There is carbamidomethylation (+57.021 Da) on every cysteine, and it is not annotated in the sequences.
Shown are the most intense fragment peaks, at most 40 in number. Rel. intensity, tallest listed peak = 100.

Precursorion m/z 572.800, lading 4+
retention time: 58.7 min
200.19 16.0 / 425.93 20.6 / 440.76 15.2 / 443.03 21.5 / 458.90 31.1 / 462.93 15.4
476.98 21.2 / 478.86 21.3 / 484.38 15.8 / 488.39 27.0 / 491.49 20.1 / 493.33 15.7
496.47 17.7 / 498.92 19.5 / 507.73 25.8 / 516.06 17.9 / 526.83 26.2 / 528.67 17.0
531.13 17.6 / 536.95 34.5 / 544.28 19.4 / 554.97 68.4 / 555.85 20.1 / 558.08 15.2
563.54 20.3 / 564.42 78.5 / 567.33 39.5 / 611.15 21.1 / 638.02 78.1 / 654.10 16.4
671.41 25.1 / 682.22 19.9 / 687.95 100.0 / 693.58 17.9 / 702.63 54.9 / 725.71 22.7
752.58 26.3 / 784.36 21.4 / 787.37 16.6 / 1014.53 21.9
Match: NLTRADLTEFIENHYKAPR
Match confidence: 99%
PTMs: none | Chemical formula: C101H158N30O31 | Theoretical neutral mass: 2287.1709 Da | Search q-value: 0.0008 | Protein match: Cytochrome b-c1 complex subunit 1, mitochondrial (UQCRC1, A0A6J0TZD8) | Location: 212-230 | Organism: Pogona vitticeps | Neutral mass: 2287.171 Da | Stretches of unproven order: T3-D6, T8-F10, I11-R19
Ion assignments: y17+++ = 687.95, y9++ = 564.42, y10++ or b11++ = 638.02, y11++ or b12++ = 702.63, b9++ or y8++ = 507.73, b6 = 671.41, y18+++ = 725.71, y8 or b9 = 1014.53, b7 = 784.36, b12-H2O++ or y11-H2O++ = 693.58, a2 = 200.19

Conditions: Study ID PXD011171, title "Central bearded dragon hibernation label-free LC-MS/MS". Organism(s): Pogona vitticeps. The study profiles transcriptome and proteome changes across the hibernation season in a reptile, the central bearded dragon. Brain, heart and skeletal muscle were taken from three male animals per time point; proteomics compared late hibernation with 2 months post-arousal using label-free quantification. Peptides were generated by digestion with trypsin. The mass spectrometer used for acquisition was Orbitrap Fusion Lumos. Fragments were measured at unit resolution, so match them within 0.5 m/z.